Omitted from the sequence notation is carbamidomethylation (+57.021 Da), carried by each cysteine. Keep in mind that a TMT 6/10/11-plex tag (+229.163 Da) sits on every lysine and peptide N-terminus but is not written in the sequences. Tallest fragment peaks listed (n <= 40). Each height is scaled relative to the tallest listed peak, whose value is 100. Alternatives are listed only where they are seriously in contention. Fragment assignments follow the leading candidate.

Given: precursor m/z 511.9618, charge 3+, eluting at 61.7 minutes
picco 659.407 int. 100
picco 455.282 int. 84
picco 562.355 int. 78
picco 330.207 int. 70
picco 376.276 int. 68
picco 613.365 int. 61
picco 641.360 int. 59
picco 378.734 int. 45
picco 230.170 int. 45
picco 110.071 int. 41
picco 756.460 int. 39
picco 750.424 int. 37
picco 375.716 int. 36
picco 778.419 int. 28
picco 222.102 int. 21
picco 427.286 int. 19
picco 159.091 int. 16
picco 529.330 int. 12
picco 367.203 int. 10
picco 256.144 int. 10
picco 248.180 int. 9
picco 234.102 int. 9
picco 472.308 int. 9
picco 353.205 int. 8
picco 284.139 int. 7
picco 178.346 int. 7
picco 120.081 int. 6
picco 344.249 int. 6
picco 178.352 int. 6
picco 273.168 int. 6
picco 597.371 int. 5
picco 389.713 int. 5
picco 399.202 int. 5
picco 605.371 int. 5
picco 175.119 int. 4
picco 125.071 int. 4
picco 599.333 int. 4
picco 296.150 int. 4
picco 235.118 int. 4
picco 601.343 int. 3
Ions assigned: y1 +K at 376.276, y2 +W at 562.355, y3 +P at 659.407, y3^2 at 330.207, y4 +P at 756.460, y4^2 at 378.734, b2 +PQ at 455.282, b3 +W at 641.360, b4 +H at 778.419, b4^2 at 389.713, y2-NH3^2 at 273.168, a2 at 427.286, a3 at 613.365, a4 at 750.424, int HP at 235.118, int PW-CO at 256.144, int PW at 284.139, imm(H) at 110.071, imm(W) at 159.091, cleaved tag at 230.170
Best candidate: PQWHPPWK
Assignment confidence: 99%
Molecular formula: C70[13C]8H110N16[15N]2O14
Precursor error: -1.5 ppm
Cleavages seen: 6 of 7

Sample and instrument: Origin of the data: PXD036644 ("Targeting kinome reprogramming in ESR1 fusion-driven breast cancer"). The study covers Homo sapiens and Mus musculus. Sample conditions: material: patient-derived xenograft tumor; clinical group: ER-positive breast cancer; fraction: 04. The proteins had been digested by trypsin. Run on LTQ Orbitrap, fragmented with HCD.